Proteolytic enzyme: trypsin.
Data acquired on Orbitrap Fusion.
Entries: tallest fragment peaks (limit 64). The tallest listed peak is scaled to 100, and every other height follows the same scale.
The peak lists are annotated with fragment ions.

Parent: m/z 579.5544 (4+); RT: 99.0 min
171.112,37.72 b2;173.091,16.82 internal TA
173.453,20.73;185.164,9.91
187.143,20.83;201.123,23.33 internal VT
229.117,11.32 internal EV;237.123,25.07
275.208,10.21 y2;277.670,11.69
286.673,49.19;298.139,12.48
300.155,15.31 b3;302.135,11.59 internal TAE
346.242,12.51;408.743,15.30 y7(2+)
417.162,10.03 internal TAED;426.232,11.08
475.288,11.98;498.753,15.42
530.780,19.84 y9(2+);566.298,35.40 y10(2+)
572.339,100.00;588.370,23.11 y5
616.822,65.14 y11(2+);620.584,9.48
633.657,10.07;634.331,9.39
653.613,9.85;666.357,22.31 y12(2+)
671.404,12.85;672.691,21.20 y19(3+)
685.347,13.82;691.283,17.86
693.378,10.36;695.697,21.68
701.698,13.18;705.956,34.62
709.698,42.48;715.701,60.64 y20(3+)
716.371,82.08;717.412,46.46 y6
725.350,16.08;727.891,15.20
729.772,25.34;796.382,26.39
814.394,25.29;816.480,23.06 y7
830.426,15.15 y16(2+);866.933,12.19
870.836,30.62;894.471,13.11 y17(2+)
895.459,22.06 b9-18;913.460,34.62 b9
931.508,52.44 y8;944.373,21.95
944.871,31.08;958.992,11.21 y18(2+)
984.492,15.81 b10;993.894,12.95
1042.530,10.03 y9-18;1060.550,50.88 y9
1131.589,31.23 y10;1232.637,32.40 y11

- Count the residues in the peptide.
  It has 22 residues.

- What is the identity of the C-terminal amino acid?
  Lysine (K)

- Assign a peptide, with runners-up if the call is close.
  GIEVEKADAAVTAEDVEAELKK (99%)

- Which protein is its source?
  Trigger factor (tig, A0ABV1DEL1, Enterocloster hominis), residues 123 to 144.

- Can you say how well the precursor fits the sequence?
  theoretical_mz=579.5549; error=-0.8 ppm.